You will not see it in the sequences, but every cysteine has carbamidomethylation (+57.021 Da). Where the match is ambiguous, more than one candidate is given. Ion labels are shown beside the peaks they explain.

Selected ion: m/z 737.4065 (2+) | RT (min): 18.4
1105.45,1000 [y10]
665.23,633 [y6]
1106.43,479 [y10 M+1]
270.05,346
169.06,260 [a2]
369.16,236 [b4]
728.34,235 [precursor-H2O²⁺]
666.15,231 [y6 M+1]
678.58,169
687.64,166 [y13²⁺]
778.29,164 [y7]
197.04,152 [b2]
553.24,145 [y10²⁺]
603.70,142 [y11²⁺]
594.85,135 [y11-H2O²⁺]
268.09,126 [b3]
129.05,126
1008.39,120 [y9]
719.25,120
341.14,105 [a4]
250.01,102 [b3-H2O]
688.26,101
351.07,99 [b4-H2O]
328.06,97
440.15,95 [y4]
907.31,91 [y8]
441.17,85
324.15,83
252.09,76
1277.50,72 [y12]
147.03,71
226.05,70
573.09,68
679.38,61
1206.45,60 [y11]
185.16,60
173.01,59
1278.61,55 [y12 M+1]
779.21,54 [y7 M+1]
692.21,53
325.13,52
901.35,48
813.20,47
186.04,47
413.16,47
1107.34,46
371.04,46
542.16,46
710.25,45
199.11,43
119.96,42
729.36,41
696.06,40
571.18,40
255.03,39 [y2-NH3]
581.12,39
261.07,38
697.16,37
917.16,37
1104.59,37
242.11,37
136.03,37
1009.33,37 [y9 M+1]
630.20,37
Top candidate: VPATPTEIPQPAPR [near certain]
Modified residues: none; Formula: C66H108N18O20; Monoisotopic mass: 1472.7987 Da; Share of listed intensity explained: 66%; Bond coverage: 9 of 13; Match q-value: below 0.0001; Species: Drosophila melanogaster

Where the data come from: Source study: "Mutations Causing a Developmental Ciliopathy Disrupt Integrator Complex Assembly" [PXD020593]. Species in the dataset: Drosophila melanogaster and Homo sapiens. Sample conditions: strain: S2. Peptides were produced with trypsin as the protease. Data acquired on Orbitrap Fusion. Fragment masses are of low resolution, good to about 0.5 m/z.